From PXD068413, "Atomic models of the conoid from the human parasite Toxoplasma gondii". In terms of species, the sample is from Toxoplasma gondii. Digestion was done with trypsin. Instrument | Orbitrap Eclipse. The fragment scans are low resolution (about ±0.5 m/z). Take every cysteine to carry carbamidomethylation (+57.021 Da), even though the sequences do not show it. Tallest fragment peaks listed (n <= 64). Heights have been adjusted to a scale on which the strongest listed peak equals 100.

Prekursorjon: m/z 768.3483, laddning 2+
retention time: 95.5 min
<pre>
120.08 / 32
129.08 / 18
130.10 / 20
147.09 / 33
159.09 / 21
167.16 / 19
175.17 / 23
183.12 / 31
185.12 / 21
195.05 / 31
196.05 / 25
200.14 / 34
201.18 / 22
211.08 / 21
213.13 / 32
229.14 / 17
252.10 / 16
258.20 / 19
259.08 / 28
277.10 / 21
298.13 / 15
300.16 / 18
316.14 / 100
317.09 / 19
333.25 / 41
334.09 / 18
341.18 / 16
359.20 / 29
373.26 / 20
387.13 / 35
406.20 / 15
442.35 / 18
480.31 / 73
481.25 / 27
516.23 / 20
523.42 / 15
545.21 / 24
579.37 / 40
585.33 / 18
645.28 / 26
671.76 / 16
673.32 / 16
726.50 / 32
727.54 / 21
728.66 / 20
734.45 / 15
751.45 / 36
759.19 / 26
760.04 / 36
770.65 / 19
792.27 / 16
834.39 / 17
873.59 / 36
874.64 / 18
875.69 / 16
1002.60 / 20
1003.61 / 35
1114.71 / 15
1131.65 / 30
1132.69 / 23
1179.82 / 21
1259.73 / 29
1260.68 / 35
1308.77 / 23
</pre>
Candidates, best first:
* EM[Oxidation]GAEEFFVFWK: 99%
PTMs: oxidation on M2; Elemental formula: C74H98N14O20S; Mass error: +1.2 ppm; Cleavages seen: 9 of 11; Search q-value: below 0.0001; Protein: Adaptin c-terminal domain-containing protein (TGME49_272600, S8F1V8); Residues: 1541-1552; Observed mass: 1534.682 Da; Order not fixed by the main ion series: E1-M2, G3-A4
Fragment annotation: 147.09 = y1, 333.25 = y2, 480.31 = y3, 579.37 = y4, 726.50 = y5, 873.59 = y6, 1002.60 = y7, 1131.65 = y8, 1259.73 = y10, 277.10 = b2, 129.08 = y1-18, 259.08 = b2-18, 316.14 = b3-18, 387.13 = b4-18, 516.23 = b5-18, 645.28 = b6-18, 792.27 = b7-18, 120.08 = imm F, 159.09 = imm W, 481.25 = y3+i, 874.64 = y6+i, 1132.69 = y8+i